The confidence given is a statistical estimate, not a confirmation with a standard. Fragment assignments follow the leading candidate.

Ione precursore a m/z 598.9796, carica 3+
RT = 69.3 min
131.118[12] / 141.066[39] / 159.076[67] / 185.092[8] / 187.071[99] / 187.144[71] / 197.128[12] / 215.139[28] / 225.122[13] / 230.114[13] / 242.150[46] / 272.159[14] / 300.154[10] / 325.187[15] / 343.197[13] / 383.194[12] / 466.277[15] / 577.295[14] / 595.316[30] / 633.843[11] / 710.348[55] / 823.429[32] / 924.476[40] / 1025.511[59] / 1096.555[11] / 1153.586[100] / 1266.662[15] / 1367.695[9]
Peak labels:
466.277: y3
595.316: y4
710.348: y5
823.429: y6
924.476: y7
1025.511: y8
1096.555: y9
1153.586: y10
577.295: y10++
1266.662: y11
633.843: y11++
1367.695: y12
187.071: b2
300.154: b3
159.076: a2
272.159: a3
187.144: TI-CO internal
197.128: TI-H2O internal
215.139: TI internal
230.114: QT internal
242.150: LQ internal
325.187: LQT-H2O internal
343.197: LQT internal
First choice: GELQTIGATTLDEYRK - 99%
Mods: none
Formula: C77H127N21O28
Precursor mass error: +0.6 ppm
Share of listed intensity explained: 90%
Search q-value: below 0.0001
Observed mass: 1793.917 Da

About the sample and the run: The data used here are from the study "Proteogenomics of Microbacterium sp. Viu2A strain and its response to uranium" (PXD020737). The sample was sourced from Microbacterium sp. Conditions of this sample: strain: Viu2A. Digestion was done with trypsin. The mass spectrometer was Q Exactive HF.